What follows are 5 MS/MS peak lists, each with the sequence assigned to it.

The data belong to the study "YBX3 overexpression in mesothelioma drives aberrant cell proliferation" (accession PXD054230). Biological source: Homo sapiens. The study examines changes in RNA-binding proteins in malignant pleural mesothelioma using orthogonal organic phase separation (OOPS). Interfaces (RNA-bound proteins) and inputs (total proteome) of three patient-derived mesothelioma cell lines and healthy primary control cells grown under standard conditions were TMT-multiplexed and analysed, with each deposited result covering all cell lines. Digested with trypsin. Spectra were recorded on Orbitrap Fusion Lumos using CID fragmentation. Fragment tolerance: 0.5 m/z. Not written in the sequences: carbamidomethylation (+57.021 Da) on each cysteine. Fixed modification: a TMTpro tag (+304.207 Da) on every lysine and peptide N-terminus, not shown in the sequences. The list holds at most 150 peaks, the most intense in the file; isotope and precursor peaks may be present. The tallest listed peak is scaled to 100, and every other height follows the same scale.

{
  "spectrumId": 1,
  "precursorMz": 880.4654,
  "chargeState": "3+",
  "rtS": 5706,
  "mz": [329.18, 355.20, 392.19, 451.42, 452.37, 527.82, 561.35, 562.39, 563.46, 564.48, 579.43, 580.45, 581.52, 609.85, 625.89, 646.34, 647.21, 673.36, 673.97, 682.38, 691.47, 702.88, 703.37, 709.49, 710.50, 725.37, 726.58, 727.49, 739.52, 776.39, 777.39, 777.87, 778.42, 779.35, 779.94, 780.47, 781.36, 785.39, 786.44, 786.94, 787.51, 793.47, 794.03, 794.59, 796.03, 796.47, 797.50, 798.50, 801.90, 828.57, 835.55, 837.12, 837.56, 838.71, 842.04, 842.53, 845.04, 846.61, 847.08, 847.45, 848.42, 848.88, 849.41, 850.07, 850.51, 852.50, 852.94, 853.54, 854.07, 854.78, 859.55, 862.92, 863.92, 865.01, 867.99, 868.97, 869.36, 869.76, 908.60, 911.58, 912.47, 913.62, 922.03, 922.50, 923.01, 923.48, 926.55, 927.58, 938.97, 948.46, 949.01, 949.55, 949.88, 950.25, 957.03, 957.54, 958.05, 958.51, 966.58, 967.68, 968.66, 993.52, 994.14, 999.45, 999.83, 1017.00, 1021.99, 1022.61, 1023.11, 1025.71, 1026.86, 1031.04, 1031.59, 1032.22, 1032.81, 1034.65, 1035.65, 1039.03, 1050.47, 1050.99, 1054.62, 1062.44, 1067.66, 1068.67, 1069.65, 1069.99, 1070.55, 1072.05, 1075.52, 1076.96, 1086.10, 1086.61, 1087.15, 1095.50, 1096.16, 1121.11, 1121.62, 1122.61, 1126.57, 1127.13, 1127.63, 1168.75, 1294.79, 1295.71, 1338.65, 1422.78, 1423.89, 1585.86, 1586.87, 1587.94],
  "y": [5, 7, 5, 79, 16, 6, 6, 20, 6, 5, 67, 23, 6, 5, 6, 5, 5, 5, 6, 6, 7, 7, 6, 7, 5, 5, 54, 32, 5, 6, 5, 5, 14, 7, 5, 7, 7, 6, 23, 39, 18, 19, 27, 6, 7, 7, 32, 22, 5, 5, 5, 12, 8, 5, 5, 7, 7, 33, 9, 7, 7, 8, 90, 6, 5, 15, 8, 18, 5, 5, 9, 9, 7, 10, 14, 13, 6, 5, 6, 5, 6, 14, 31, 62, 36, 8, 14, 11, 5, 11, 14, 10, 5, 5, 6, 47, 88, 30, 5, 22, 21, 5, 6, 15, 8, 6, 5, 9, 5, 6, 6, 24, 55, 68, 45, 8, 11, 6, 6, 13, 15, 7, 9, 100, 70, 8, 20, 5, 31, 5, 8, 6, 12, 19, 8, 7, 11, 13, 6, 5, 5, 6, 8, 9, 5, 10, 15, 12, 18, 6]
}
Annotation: 451.42 y1 | 452.37 y1 isotope | 562.39 y2-NH3 | 563.46 y2-NH3 isotope | 579.43 y2 | 580.45 y2 isotope | 709.49 y3-NH3 | 726.58 y3 | 727.49 y3 isotope | 739.52 b4 | 786.44 y10++ | 793.47 b11++ | 797.50 y4 | 798.50 y4 isotope | 837.12 y11++ | 852.50 b5 | 908.60 y5-H2O | 922.03 b13++ | 926.55 y5 | 957.54 b14++ | 967.68 b6 | 1031.04 b15++ | 1054.62 y6 | 1068.67 b7 | 1069.65 b7 isotope | 1294.79 b9 | 1422.78 b10 | 1585.86 b11
ID: SIFSLDTPEQYQEAFQK (prob. 0.99)
Species: Homo sapiens

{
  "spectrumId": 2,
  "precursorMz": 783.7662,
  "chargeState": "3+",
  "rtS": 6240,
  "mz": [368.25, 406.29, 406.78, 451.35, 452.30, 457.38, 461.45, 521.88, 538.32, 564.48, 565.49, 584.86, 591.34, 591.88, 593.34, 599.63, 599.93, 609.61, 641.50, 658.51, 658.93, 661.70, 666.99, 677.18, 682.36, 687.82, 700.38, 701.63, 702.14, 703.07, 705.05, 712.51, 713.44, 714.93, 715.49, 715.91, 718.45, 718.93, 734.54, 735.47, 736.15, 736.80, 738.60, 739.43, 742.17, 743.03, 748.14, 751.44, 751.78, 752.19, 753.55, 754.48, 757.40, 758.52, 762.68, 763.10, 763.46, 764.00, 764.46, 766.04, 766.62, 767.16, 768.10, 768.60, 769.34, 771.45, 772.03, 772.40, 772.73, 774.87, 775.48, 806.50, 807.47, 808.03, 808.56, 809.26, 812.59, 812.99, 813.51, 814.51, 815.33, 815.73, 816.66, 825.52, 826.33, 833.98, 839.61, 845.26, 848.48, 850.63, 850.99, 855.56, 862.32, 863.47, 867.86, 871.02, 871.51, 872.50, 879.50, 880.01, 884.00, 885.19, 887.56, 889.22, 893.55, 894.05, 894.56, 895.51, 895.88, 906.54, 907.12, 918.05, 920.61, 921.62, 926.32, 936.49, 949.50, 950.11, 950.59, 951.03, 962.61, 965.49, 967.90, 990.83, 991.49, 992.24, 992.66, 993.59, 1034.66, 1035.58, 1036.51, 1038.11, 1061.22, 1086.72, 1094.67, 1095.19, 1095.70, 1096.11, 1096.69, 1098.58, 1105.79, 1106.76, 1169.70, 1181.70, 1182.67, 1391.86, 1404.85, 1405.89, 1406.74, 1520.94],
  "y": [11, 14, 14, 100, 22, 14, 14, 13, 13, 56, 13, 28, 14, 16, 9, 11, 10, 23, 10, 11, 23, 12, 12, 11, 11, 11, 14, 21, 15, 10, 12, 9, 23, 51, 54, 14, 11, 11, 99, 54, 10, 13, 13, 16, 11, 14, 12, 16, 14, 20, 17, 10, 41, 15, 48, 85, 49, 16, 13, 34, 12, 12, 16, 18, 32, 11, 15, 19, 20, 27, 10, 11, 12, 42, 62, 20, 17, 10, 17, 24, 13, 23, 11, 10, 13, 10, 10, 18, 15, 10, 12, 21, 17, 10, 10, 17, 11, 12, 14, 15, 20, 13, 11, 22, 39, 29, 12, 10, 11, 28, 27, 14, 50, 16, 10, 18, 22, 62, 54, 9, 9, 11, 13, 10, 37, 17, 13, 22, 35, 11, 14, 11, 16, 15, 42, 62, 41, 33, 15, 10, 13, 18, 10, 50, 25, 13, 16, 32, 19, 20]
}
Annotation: 451.35 y1 | 564.48 y2 | 565.49 y2 isotope | 658.51 y8++ | 701.63 y3 | 715.49 y9++ | 812.59 y4-NH3 | 893.55 b12++ | 920.61 b5 | 921.62 b5 isotope | 1034.66 b6 | 1035.58 b6 isotope | 1181.70 b7 | 1182.67 b7 isotope | 1391.86 b9 | 1520.94 b10
ID: FFTYGNFPLEQHLK (prob. 0.99)
Species: Homo sapiens

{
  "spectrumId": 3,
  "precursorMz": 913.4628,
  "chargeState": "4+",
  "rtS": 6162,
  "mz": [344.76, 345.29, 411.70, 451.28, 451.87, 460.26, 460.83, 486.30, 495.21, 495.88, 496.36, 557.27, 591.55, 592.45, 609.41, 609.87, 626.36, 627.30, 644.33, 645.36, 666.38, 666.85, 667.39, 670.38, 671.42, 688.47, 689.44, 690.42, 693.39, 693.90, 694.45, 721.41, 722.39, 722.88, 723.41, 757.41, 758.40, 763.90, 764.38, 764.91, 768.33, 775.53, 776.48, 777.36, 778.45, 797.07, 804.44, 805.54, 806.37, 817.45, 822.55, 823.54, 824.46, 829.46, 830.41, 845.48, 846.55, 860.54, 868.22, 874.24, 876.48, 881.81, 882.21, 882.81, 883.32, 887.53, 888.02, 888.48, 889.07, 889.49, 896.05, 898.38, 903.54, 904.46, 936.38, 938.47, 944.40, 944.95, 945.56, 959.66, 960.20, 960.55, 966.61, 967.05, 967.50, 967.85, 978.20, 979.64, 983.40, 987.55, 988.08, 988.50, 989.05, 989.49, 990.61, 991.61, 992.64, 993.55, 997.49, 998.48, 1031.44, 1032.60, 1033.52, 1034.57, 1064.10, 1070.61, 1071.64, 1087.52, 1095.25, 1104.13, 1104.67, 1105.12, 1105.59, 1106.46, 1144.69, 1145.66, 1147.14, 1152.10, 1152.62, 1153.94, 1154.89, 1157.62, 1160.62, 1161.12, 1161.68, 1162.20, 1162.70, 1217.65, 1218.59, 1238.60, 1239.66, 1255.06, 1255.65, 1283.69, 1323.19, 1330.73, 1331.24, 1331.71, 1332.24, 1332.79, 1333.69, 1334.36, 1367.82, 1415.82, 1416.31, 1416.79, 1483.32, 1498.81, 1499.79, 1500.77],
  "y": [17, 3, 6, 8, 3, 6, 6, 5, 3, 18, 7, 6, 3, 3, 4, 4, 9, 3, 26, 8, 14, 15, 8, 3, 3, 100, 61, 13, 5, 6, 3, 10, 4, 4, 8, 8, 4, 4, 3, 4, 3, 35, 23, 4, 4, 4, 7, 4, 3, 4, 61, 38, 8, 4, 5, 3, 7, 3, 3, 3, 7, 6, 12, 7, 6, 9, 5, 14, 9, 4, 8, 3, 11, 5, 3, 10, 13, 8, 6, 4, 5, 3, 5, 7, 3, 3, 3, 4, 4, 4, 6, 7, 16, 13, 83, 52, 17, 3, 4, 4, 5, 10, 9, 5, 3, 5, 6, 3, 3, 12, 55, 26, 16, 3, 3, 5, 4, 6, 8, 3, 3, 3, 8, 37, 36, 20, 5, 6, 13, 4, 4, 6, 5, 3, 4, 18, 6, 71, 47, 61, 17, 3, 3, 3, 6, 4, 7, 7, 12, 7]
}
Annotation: 344.76 y6++ | 495.88 b6++ | 666.38 y13++ | 688.47 y6 | 721.41 b3 | 722.39 b3 isotope | 775.53 y7 | 776.48 y7 isotope | 822.55 b4 | 823.54 b4 isotope | 846.55 y8 | 860.54 y16++ | 903.54 y9 | 904.46 y9 isotope | 990.61 b6 | 991.61 b6 isotope | 1032.60 y10 | 1104.13 b17++ | 1144.69 b8 | 1331.24 y25++ | 1331.71 y13
ID: TEWTPAPGPVDAYEIQFIPTTEGASPPFTAR (prob. 0.90)
Species: Homo sapiens

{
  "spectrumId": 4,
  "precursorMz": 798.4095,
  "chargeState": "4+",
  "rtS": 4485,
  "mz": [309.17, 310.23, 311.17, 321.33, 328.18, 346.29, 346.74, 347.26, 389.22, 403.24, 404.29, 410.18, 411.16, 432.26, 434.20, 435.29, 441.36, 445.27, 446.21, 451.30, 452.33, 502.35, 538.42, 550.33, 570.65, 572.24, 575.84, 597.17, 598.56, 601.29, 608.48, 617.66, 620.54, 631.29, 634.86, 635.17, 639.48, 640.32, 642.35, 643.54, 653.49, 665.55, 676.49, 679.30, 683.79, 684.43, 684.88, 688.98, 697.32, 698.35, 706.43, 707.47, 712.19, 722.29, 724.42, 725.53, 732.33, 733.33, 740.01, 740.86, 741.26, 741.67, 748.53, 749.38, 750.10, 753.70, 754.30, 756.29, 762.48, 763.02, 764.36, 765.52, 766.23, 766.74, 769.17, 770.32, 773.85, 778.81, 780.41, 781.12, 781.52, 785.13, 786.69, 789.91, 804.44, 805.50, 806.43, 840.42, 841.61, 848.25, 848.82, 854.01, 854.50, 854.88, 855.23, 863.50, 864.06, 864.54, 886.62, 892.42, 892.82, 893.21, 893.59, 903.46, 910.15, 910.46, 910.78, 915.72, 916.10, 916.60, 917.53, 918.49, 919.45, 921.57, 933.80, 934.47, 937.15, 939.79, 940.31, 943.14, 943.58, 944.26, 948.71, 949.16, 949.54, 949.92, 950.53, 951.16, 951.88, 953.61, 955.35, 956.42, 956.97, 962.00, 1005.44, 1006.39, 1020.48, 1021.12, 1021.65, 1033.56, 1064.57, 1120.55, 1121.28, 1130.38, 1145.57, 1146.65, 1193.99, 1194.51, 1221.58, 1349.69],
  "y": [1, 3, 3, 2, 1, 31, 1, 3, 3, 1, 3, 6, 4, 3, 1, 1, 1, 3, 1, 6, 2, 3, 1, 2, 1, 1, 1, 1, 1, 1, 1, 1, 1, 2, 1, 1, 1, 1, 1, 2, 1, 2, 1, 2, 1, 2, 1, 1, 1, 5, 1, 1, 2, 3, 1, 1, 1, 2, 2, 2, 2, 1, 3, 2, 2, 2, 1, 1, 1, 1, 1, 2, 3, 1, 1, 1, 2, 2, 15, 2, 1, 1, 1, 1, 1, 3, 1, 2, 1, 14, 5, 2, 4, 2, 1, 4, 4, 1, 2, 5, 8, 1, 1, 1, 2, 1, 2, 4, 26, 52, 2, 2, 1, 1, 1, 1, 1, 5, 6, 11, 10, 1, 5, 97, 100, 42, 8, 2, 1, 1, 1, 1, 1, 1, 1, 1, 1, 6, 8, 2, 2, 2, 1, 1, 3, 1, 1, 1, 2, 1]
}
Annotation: 346.29 y3 | 404.29 b1 | 445.27 y4 | 446.21 y4 isotope | 740.01 b13-H2O++ | 848.25 y13++ | 863.50 b15++ | 1021.12 b18++ | 1064.57 b19++
ID: VAPAPAAADAEVEQTDAESKDAVPTE (prob. 0.90)
Species: Homo sapiens

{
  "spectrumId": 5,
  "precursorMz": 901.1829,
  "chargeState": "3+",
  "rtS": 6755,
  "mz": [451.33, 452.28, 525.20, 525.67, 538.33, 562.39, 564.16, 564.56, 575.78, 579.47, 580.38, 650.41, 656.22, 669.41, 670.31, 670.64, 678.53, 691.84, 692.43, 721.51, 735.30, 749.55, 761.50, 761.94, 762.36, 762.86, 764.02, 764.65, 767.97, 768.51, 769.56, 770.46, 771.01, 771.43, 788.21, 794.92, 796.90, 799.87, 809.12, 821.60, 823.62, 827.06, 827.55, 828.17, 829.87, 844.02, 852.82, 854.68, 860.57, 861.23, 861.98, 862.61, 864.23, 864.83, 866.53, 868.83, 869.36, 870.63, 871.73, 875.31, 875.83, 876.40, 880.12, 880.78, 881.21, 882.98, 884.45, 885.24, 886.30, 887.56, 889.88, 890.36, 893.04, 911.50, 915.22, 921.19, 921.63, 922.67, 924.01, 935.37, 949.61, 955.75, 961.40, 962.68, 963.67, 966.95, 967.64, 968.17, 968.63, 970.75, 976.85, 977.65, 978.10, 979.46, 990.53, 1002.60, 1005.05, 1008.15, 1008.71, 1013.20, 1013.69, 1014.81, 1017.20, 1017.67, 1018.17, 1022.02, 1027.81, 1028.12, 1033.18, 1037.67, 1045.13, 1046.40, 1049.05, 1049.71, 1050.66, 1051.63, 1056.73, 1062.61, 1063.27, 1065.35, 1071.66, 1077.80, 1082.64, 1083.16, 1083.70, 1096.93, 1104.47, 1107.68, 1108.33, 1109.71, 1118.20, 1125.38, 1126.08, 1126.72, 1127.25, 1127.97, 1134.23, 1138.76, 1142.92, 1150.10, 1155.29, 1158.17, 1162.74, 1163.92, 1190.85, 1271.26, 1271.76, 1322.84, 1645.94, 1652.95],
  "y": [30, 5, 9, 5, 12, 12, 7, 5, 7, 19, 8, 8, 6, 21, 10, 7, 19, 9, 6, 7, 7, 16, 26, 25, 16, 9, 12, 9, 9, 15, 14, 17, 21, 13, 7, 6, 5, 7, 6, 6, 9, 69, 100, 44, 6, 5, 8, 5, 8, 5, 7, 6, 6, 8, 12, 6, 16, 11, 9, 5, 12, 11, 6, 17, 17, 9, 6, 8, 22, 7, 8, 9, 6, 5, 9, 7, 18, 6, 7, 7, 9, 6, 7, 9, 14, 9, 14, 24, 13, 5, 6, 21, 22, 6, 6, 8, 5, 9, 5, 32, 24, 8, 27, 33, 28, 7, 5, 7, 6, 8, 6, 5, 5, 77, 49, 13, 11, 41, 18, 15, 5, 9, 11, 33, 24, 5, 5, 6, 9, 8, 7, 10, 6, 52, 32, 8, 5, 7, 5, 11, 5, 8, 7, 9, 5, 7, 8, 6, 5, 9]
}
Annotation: 451.33 y1 | 452.28 y1 isotope | 538.33 y2 | 669.41 y3 | 670.31 y3 isotope | 768.51 y4 | 770.46 b12++ | 827.06 b13++ | 875.83 b14++ | 967.64 b16++ | 1017.20 b17++ | 1049.71 y7 | 1050.66 y7 isotope | 1082.64 b18++ | 1162.74 y8 | 1652.95 b13
ID: RYAICSALAASALPALVMSK (prob. 0.99)
Species: Homo sapiens